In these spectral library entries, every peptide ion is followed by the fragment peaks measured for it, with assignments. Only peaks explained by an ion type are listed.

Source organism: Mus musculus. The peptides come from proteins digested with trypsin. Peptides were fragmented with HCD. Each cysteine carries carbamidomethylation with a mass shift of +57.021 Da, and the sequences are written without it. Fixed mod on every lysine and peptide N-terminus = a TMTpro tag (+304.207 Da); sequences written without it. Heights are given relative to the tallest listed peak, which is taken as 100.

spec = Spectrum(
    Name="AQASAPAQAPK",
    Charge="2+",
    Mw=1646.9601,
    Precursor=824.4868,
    peakList=[(297.156,8,"int PAQ"),(305.215,29,"tag ion"),(376.252,25,"b1"),(451.322,14,"y1"),(504.312,22,"b2"),(548.374,100,"y2"),(575.348,24,"b3"),(619.412,20,"y3"),(634.383,7,"a4"),(662.378,28,"b4"),(715.407,20,"b5-H2O"),(729.464,6,"y4-H2O"),(815.973,10,"parent-NH3++"),(901.504,17,"b7"),(915.559,66,"y6"),(986.594,10,"y7"),(1029.567,32,"b8"),(1073.629,14,"y8"),(1100.600,39,"b9"),(1144.667,13,"y9")]
)
Est. probability: 0.99

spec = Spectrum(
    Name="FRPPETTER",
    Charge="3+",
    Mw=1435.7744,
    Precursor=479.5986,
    peakList=[(120.081,16,"imm. F"),(157.108,5,"y1-H2O"),(158.092,19,"y1-NH3"),(175.119,100,"y1"),(287.135,4,"y2-NH3"),(304.162,4,"y2"),(304.696,27,"b2++"),(305.215,8,"tag ion"),(344.708,8,"b3-NH3++"),(366.680,5,"y6++"),(405.210,5,"y3"),(415.207,22,"y7++"),(452.284,12,"b1"),(466.271,7,"b5++"),(473.595,6,"parent-H2O+++"),(506.258,27,"y4"),(516.794,4,"b6++"),(558.312,3,"b7-H2O++"),(567.321,5,"b7++"),(567.821,6,"b7++ isotope"),(591.358,31,"b2-NH3"),(608.385,4,"b2"),(631.842,28,"b8++"),(632.342,39,"b8++ isotope"),(635.299,9,"y5"),(732.352,33,"y6"),(811.394,5,"y7-H2O"),(812.383,5,"y7-NH3"),(829.405,68,"y7"),(968.484,5,"y8-NH3")]
)
Est. probability: 0.99

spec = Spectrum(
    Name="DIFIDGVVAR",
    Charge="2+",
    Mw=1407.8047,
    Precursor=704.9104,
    peakList=[(120.081,79,"imm. F"),(158.092,9,"y1-NH3"),(175.119,45,"y1"),(305.214,26,"tag ion"),(392.247,12,"a1"),(420.242,28,"b1"),(501.314,100,"y5"),(533.326,14,"b2"),(680.395,17,"b3"),(793.476,10,"b4"),(876.495,13,"y8"),(908.507,38,"b5"),(965.527,13,"b6"),(989.579,38,"y9"),(1064.593,11,"b7")]
)
Est. probability: 0.99

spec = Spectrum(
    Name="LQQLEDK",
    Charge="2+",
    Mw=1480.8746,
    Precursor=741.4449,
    peakList=[(305.214,29,"tag ion"),(390.304,18,"a1"),(418.299,46,"b1"),(451.320,100,"y1"),(518.362,3,"a2"),(546.358,25,"b2"),(566.347,27,"y2"),(646.419,5,"a3"),(674.416,33,"b3"),(695.390,27,"y3"),(732.441,6,"parent-H2O++"),(732.930,18,"parent-NH3++"),(759.505,5,"a4"),(787.501,24,"b4"),(808.474,25,"y4"),(916.543,28,"b5"),(919.504,8,"y5-NH3"),(936.532,18,"y5"),(1031.569,48,"b6"),(1046.581,6,"y6-H2O"),(1047.567,12,"y6-NH3"),(1064.592,30,"y6")]
)
Est. probability: 0.99